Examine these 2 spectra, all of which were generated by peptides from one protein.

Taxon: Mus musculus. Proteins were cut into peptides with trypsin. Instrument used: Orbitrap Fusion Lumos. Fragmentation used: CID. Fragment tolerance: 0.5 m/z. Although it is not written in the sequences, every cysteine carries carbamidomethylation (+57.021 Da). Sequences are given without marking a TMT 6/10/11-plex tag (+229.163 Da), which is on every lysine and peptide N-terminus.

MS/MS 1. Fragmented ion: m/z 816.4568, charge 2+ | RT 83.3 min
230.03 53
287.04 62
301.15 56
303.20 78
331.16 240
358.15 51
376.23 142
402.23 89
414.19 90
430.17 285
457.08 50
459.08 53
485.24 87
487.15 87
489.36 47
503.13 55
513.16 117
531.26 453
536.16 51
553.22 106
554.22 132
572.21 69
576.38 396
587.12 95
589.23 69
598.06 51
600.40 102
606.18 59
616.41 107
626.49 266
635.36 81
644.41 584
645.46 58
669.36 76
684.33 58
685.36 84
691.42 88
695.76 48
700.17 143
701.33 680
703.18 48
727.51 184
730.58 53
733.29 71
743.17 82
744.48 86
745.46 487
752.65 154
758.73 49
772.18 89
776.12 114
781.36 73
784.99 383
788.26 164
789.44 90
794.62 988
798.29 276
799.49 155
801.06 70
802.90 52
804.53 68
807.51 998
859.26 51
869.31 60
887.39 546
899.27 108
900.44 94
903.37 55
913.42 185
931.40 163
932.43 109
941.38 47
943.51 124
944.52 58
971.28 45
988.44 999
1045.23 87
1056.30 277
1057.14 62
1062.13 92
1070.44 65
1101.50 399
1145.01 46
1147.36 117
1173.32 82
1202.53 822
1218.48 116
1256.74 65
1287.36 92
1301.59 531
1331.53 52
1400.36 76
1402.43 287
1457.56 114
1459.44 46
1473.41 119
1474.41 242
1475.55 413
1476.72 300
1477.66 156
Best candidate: TVTITWGGQNIGR
Probability: 0.99
Runners-up: none
Ion assignments: 988.44 y(9), 807.51 precursor-H2O²⁺, 1202.53 y(11), 701.33 y(7), 644.41 b(4), 887.39 y(8), 1301.59 y(12), 745.46 b(5), 531.26 b(3), 1101.50 y(10), 430.17 b(2), 331.16 b(1), 913.42 b(6)-H2O, 727.51 b(5)-H2O, 931.40 b(6), 932.43 b(6) 13C, 616.41 a(4), 402.23 a(2), 303.20 a(1), 645.46 b(4) 13C, 684.33 y(7)-NH3, 459.08 y(4)

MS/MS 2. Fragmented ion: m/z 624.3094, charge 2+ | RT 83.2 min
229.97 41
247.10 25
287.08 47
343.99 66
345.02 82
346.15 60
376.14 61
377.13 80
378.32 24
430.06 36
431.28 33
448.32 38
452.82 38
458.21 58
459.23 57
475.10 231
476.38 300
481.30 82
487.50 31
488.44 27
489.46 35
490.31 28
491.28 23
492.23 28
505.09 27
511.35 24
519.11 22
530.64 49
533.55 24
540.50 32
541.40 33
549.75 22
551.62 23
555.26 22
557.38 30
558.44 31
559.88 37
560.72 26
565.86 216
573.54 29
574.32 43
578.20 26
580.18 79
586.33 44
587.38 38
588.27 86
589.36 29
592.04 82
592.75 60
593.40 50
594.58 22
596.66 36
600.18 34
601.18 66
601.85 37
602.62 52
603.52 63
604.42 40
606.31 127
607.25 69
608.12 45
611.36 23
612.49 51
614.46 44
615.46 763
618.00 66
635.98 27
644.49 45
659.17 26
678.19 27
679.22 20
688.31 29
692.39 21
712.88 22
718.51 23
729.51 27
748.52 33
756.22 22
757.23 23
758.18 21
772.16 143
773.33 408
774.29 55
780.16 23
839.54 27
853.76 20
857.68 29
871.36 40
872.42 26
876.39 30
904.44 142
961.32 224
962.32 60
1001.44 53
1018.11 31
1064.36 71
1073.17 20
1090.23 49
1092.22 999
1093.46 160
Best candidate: FVPAEMGMH
Probability: 0.99
Runners-up: none
Ion assignments: 1092.22 b(8), 615.46 precursor-H2O²⁺, 773.33 b(5), 476.38 b(2), 475.10 y(4), 961.32 b(7), 772.16 y(7), 904.44 b(6), 377.13 b(1), 343.99 y(3), 962.32 b(7) 13C, 458.21 b(2)-H2O, 774.29 b(5) 13C, 287.08 y(2), 871.36 y(8), 872.42 y(8) 13C, 378.32 b(1) 13C, 555.26 b(3)-H2O

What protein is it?
Filamin-A (Flna, Q8BTM8).